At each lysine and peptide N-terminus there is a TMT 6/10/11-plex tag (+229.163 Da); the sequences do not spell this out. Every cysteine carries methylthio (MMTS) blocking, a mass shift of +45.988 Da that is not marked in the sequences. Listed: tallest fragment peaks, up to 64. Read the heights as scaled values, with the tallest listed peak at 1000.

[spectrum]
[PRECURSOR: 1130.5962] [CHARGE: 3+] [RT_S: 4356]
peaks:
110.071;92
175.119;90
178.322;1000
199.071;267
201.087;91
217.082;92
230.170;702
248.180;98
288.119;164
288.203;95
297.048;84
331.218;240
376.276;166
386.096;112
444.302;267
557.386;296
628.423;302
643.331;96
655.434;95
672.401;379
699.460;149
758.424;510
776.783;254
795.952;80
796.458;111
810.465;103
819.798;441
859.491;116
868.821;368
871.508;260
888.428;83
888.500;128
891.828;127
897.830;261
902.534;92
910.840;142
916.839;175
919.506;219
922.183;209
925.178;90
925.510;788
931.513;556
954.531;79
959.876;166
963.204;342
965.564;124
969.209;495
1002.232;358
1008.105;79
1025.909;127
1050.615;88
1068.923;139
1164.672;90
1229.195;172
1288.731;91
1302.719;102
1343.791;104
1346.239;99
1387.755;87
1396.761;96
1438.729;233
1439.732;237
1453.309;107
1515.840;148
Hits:
  TLLAAGDKDGDGKIGVEEFSTLVAES[Phospho] - moderate, 70%
  TLLAAGDKDGDGKIGVEEFST[Phospho]LVAES - very low, 20%
  TLLAAGDKDGDGKIGVEEFS[Phospho]TLVAES - very low, 5%
Source protein: Parvalbumin alpha (Pvalb, P32848) | Location: 85-110 | Protein's organism: Mus musculus | Neutral mass: 3388.767 Da
Peak labels, assuming the first: 386.096 is y3, 331.218 is b1, 444.302 is b2, 557.386 is b3, 628.423 is b4, 699.460 is b5, 871.508 is b7, 1343.791 is b9, 672.401 is b9^2, 1515.840 is b11, 758.424 is b11^2, 965.564 is b13^2, 1050.615 is b15^2, 1164.672 is b17^2, 1229.195 is b18^2, 1302.719 is b19^2, 1346.239 is b20^2, 1396.761 is b21^2, 1453.309 is b22^2, 217.082 is y2-H3PO4, 297.048 is y2-H2O, 288.119 is y3-H3PO4, 1387.755 is b21-H2O^2, 230.170 is whole tag

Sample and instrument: The sample originates from Mus musculus. Conditions of this sample: strain: C57BL/6J; material: quadriceps muscle; extract: TiO2 phosphopeptide enrichment (acetyl-lysine flow-through); sex: female; mixed groups: young, aged, aged + Corylin, pooled reference. Peptides were generated by digestion with trypsin. What were the spectra measured on? Orbitrap Fusion Lumos.